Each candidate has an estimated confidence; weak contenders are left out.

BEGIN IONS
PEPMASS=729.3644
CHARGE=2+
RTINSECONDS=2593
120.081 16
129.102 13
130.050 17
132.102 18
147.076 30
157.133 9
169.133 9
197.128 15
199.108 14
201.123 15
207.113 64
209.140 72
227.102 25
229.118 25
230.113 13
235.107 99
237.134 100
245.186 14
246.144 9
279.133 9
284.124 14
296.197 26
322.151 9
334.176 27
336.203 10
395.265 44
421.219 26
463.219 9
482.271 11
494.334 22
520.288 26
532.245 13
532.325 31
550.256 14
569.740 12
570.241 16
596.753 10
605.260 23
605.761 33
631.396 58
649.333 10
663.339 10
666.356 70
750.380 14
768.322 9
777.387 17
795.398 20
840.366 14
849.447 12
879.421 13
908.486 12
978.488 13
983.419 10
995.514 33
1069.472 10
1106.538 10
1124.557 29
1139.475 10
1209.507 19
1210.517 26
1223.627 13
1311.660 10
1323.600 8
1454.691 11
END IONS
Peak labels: 120.08 is immonium F | 130.05 is y(1)-NH3 | 147.08 is y(1) | 199.11 is int(EP-CO) | 201.12 is int(SL) | 207.11 is a(2) | 209.14 is int(HV-CO) | 227.10 is int(EP) | 229.12 is y(2)-NH3 | 235.11 is b(2) | 237.13 is int(HV) | 246.14 is y(2) | 322.15 is int(PSH) | 334.18 is b(3) | 336.20 is int(HVV) | 421.22 is int(PSHV) | 463.22 is b(4) | 482.27 is y(4) | 520.29 is int(PSHVV) | 532.25 is b(5)-H2O | 550.26 is b(5) | 649.33 is y(6)-NH3 | 663.34 is b(6) | 666.36 is y(6) | 777.39 is y(7)-H2O | 795.40 is y(7) | 908.49 is y(8) | 978.49 is y(9)-NH3 | 995.51 is y(9) | 1106.54 is y(10)-H2O | 1124.56 is y(10) | 1223.63 is y(11) | 1311.66 is b(12)
Putative IDs:
1) SFVESLEPSHVVQ	firm
Elemental formula: C65H100N16O22
Monoisotopic mass: 1456.7198 Da
Error: -3.8 ppm
Intensity explained: 62%
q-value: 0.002
Termini: one end was not made by the enzyme

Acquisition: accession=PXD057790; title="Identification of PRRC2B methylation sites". The sample was prepared from Homo sapiens. The study asks whether arginines in the RG-rich regions of the human RNA-binding protein PRRC2B are methylated. HA-tagged PRRC2B was immunoprecipitated from transfected HEK 293T cells, digested with chymotrypsin and analysed by LC-MS/MS to map methylated arginines. Experimental condition: strain: HEK 293T; extract: chymotrypsin digest. The enzyme used for digestion was chymotrypsin. Spectra were recorded on Q Exactive using HCD fragmentation.